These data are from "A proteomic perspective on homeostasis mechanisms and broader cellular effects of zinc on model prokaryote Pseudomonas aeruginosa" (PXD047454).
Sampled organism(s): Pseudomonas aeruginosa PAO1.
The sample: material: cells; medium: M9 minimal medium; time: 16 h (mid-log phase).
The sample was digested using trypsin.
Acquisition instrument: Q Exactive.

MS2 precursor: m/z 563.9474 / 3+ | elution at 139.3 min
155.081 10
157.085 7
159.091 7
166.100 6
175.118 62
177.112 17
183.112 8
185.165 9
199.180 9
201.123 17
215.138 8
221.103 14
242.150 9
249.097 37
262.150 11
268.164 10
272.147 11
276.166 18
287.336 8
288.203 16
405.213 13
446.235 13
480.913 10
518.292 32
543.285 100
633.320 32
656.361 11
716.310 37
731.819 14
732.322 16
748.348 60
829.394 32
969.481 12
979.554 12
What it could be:
1) KEIDDDLLDDIETR | high
Monoisotopic mass: 1688.8105 Da
Mass error: +5.8 ppm
Explained intensity: 44%
Cleavages seen: 8 of 13
Species: Pseudomonas aeruginosa
Precursor neutral mass: 1688.820 Da
Assignments: {"175.118": "y_1", "276.166": "y_2", "405.213": "y_3", "518.292": "y_4", "633.320": "y_5", "748.348": "y_6", "716.310": "b_6", "829.394": "b_7", "177.112": "b_3-H2O++"}